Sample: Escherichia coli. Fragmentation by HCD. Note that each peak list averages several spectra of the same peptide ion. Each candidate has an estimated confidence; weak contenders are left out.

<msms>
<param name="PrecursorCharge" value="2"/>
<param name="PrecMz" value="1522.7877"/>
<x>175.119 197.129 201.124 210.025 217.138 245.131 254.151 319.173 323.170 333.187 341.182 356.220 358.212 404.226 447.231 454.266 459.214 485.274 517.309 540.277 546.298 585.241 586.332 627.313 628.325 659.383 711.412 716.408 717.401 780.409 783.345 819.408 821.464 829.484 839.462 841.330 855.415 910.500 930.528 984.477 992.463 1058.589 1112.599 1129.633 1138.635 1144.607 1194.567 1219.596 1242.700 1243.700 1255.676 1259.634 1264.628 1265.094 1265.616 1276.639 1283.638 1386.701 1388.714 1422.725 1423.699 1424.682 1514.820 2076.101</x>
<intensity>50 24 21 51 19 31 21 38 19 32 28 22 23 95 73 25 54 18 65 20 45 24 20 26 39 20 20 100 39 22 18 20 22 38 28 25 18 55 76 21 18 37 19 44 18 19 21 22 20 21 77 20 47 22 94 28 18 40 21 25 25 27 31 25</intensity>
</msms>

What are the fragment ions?
| m/z | ion |
|---|---|
| 175.119 | y(1) |
| 319.173 | y(3) |
| 447.231 | y(4) |
| 546.298 | y(5) |
| 659.383 | y(6) |
| 716.408 | y(7) |
| 829.484 | y(8) |
| 930.528 | y(9) |
| 1058.589 | y(10) |
| 1129.633 | y(11) |
| 1242.700 | y(12) |
| 1514.820 | y(15) |
| 356.220 | b(3) |
| 984.477 | b(10) |
| 1255.676 | b(13) |
| 245.131 | y(2)-NH3 |
| 1112.599 | y(11)-NH3 |
| 717.401 | y(7) M+1 |
| 1243.700 | y(12) M+1 |

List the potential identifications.
LEIVTGQAGDGITM(ox)QGSQLAQTLGLVQGSR
Probability: 0.99
Not ruled out: n/a

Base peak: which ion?
The peak at m/z 716.408 belongs to y(7), i.e. the last 7 residues (GLVQGSR), charge 1+.

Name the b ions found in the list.
b3, b10 and b13.